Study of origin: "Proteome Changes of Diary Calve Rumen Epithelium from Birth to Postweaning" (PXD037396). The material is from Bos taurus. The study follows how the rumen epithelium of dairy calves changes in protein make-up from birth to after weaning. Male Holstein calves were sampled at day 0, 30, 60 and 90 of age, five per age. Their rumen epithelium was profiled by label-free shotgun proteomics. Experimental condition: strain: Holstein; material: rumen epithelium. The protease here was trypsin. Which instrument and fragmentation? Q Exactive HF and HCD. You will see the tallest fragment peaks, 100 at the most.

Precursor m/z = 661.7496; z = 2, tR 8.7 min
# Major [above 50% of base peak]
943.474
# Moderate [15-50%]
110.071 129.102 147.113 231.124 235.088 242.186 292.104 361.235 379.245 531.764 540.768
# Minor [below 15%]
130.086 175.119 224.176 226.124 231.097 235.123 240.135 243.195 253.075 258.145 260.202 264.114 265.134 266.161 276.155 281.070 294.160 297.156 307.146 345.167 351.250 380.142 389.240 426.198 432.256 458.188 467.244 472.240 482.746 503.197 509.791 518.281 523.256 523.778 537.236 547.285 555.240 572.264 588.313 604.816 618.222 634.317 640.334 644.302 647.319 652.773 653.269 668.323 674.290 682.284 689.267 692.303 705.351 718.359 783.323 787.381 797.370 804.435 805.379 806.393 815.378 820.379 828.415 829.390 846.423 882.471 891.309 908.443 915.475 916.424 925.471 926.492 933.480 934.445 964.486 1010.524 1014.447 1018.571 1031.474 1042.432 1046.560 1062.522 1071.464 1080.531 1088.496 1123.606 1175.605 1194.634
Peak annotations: y_1 +K at 147.113 | y_2 +C[+57.0215] at 307.146 | y_6 at 682.284 | y_7 +T at 783.323 | y_9 +VC[+57.0215] at 1042.432 | b_2 +C[+39.9949]H at 281.070 | b_3 +V at 380.142 | y_1-18 at 129.102 | y_1-17 at 130.086 | a_2 at 253.075 | H immonium at 110.071
Assignment: C[+39.9949]HVC[+57.0215]TSSSNC[+57.0215]K
Posterior probability: 0.40